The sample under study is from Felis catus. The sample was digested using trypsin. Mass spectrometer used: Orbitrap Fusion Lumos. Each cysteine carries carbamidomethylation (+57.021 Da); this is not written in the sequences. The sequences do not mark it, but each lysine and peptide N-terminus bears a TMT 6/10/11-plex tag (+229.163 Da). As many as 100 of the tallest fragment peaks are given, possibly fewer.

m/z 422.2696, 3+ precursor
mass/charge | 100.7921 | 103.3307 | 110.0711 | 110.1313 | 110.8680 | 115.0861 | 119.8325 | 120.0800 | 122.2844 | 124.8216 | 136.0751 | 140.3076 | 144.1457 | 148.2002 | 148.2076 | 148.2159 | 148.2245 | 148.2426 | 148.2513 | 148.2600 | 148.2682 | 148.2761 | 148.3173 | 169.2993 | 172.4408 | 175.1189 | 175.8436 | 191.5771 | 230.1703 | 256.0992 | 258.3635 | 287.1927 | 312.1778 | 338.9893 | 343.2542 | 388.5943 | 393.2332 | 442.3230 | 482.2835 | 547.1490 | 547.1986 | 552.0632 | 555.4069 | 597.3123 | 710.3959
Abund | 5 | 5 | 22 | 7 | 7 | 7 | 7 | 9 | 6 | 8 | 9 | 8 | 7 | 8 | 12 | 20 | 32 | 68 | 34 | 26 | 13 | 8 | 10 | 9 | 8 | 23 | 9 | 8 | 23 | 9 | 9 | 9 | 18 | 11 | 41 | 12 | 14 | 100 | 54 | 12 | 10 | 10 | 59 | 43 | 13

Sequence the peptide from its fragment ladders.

Taking the precursor at m/z 422.2696 with its charge of 3+, we get a neutral mass of 1263.787 Da.

y ladder (C-terminus first), start = water + proton (19.018):
y1 175.1189: +156.1011 = R
y2 312.1778: +137.0589 = H
y4 482.2835: +170.1057 = a gap consistent with A + V, or G + L/I
y5 597.3123: +115.0288 = D
y6 710.3959: +113.0836 = L/I
Subtract the last y ion from the whole peptide (MH+): 554.40 = an unresolved gap

b ions: N-terminus first, starting mass one proton (1.007):
b1 343.2542: +342.2469 = L/I with the terminal +229.16
b2 442.3230: +99.0688 = V
b3 555.4069: +113.0839 = L/I

The steps fix LVLLD[170.1057 Da]HR, where a mass stands for residues that they leave open. L is written for L/I.

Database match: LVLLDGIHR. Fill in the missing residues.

- GI: calculated 170.106, observed 170.1057
The peptide's calculated mass is 1263.787 Da.

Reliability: very strong, 99%
Fragment ions: 442.3230 = b2, 555.4069 = b3, 482.2835 = y4, 597.3123 = y5, 343.2542 = b1, 230.1703 = intact tag, 175.1189 = y1, 110.0711 = immonium H, 312.1778 = y2, 710.3959 = y6